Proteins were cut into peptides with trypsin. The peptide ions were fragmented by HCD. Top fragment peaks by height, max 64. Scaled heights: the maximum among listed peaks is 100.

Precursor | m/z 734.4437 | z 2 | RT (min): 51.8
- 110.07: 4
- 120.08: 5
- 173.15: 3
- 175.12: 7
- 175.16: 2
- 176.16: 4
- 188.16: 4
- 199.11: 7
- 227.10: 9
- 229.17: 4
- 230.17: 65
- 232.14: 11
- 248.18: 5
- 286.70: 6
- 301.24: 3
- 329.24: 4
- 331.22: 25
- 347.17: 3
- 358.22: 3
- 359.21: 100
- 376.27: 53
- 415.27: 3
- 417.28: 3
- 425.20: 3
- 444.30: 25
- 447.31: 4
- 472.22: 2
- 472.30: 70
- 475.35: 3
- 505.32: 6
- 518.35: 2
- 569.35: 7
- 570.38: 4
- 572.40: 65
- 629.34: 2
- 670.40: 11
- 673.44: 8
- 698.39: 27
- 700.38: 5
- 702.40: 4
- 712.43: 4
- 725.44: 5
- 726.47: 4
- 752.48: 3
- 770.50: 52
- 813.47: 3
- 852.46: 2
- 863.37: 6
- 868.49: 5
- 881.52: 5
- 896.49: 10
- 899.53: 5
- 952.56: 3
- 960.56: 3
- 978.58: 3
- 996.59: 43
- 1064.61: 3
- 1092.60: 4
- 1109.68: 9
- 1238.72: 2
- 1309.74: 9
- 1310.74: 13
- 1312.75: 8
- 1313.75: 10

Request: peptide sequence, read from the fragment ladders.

The neutral mass of the precursor (m/z 734.4437, 2+) is 1466.873 Da.

y-ion series, C-terminus onward, starting at 19.018 (water plus a proton):
y1 376.27: +357.25 = K(+229.16)
y2 475.35: +99.08 = V
y3 572.40: +97.05 = P
y4 673.44: +101.04 = T
y5 770.50: +97.06 = P
y7 996.59: +226.09 = a gap, perhaps E + P
y8 1109.68: +113.09 = L/I
Whole peptide (MH+) minus the last y ion: 358.20 = E with the terminal +229.16

b series read N-terminus first; origin at a proton (1.007):
b1 359.21: +358.20 = E with the terminal +229.16
b2 472.30: +113.09 = L/I
b3 569.35: +97.05 = P
b4 698.39: +129.04 = E
b6 896.49: +198.10 = a gap, perhaps P + T
How far from the last b ion to MH+ minus water? 553.38 = a stretch that the mass alone does not identify

The peptide assignment is (+229.16)-ELPEPTPVK(+229.16), for which the calculated mass is 1466.875 Da. These steps cannot tell L from I.

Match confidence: very strong
Peak annotations:
m/z 199.11: int(PT)
m/z 227.10: int(PE)
m/z 230.17: tag ion
m/z 331.22: a1
m/z 359.21: b1
m/z 376.27: y1
m/z 425.20: int(PEPT)
m/z 444.30: a2
m/z 472.30: b2
m/z 475.35: y2
m/z 569.35: b3
m/z 572.40: y3
m/z 670.40: a4
m/z 673.44: y4
m/z 698.39: b4
m/z 725.44: parent-H2O^2
m/z 752.48: y5-H2O
m/z 770.50: y5
m/z 868.49: a6
m/z 881.52: y6-H2O
m/z 896.49: b6
m/z 978.58: y7-H2O
m/z 996.59: y7
m/z 1109.68: y8